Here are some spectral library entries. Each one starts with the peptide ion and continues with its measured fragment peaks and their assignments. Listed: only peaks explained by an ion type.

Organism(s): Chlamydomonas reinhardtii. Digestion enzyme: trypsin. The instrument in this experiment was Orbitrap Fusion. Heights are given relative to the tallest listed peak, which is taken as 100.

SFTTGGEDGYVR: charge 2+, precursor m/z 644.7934
<pre>
[120.081, 15] imm F
[136.075, 2] imm Y
[175.107, 10] internal TT-CO
[175.121, 11] y1
[185.092, 13] internal TT-H2O
[203.101, 8] internal TT
[207.112, 100] a2
[235.107, 35] b2
[249.124, 2] internal FT
[318.144, 10] b3-H2O
[336.154, 8] b3
[419.192, 6] b4-H2O
[437.244, 2] y3
[494.272, 35] y4
[609.295, 16] y5
[738.335, 4] y6
[795.361, 24] y7
[852.380, 68] y8
[953.431, 46] y9
[1036.458, 3] y10-H2O
[1054.474, 43] y10
</pre>
Confidence: 0.99

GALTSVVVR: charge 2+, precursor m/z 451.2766
<pre>
[175.119, 23] y1
[187.144, 12] internal LT-CO
[197.128, 10] internal LT-H2O
[215.139, 9] internal LT
[242.150, 6] b3
[257.160, 5] y2-NH3
[325.186, 5] b4-H2O
[356.229, 6] y3-NH3
[373.255, 20] y3
[378.242, 11] y7-H2O^2
[442.271, 12] p-H2O^2
[472.324, 20] y4
[559.356, 69] y5
[642.392, 8] y6-H2O
[660.403, 100] y6
[773.488, 12] y7
</pre>
Confidence: 0.99

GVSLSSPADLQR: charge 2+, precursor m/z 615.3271
<pre>
[129.102, 24] a2
[157.097, 14] b2
[173.128, 27] internal SL-CO
[175.119, 8] y1
[201.123, 19] internal SL
[226.118, 15] b3-H2O
[244.129, 17] b3
[270.144, 7] internal SLS-H2O
[288.155, 9] internal SLS
[303.178, 10] y2
[339.202, 12] b4-H2O
[350.192, 16] y6^2
[357.176, 11] internal DLQ
[416.262, 15] y3
[786.409, 50] y7
[873.442, 100] y8
[986.524, 10] y9
[1073.553, 17] y10
</pre>
Confidence: 0.99

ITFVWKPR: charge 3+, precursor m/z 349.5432
<pre>
[120.081, 30] imm F
[159.092, 17] imm W
[175.119, 10] y1
[187.144, 6] a2
[221.128, 100] internal TF-CO
[249.123, 38] internal TF
[255.145, 20] y2-NH3
[272.171, 42] y2
[286.155, 8] internal VW
[293.676, 10] y4^2
[315.181, 6] internal WK
[343.211, 20] y5^2
[344.196, 5] b3-H2O
[400.267, 33] y3
[416.744, 11] y6^2
[467.269, 15] y7^2
[586.346, 89] y4
[685.414, 78] y5
</pre>
Confidence: 0.99

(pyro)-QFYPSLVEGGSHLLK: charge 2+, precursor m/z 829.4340
<pre>
[136.076, 61] imm Y
[157.097, 23] internal PS-CO
[167.081, 19] internal PS-H2O
[185.092, 15] internal PS
[260.197, 10] y2
[280.165, 24] internal PSL-H2O
[298.176, 12] internal PSL
[422.170, 12] b3
[510.338, 9] y4
[519.224, 14] b4
[588.245, 25] b5-H2O
[618.850, 100] y12^2
[654.390, 9] y6
[701.329, 18] b6-H2O
[711.414, 44] y7
[719.333, 8] b6
[840.456, 57] y8
[939.527, 59] y9
[1052.607, 16] y10
[1139.641, 12] y11
[1236.692, 17] y12
</pre>
Confidence: 0.99

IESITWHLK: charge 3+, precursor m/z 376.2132
<pre>
[110.071, 38] imm H
[129.102, 20] y1-H2O
[215.139, 58] a2
[260.197, 26] y2
[342.695, 28] y5^2
[397.255, 65] y3
[425.193, 40] internal TWH
[583.335, 28] y4
[684.383, 100] y5
[797.465, 22] y6
</pre>
Confidence: 0.99